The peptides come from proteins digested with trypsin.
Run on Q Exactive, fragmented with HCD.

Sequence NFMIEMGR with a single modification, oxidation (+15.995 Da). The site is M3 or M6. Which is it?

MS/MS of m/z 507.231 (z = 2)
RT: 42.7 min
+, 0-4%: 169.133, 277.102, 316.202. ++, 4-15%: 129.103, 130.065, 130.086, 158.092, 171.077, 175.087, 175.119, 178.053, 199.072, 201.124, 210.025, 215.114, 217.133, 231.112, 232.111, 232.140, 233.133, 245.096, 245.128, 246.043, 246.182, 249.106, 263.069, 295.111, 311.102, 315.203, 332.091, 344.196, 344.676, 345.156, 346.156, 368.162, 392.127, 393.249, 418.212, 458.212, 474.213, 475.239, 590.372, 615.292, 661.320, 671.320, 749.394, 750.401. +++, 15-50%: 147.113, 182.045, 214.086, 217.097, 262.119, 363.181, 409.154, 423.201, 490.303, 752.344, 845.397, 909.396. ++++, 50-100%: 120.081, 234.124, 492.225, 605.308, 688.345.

The site is M3, that is, NFM[+15.9949]IEMGR. Placement on M3 fits y3 at 363.181, y4 at 492.225 and y5 at 605.308; placement on M6 does not.

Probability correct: 0.99
Marked peaks:
- 175.119: y1
- 232.140: y2
- 363.181: y3
- 492.225: y4
- 605.308: y5
- 752.344: y6
- 262.119: b2
- 409.154: b3
- 158.092: y1-NH3
- 215.114: y2-NH3
- 346.156: y3-NH3
- 474.213: y4-H2O
- 688.345: y6-CH4SO
- 368.162: y6-NH3++
- 345.156: b3-CH4SO
- 392.127: b3-NH3
- 234.124: a2
- 295.111: internal FM[+15.9949]
- 120.081: imm. F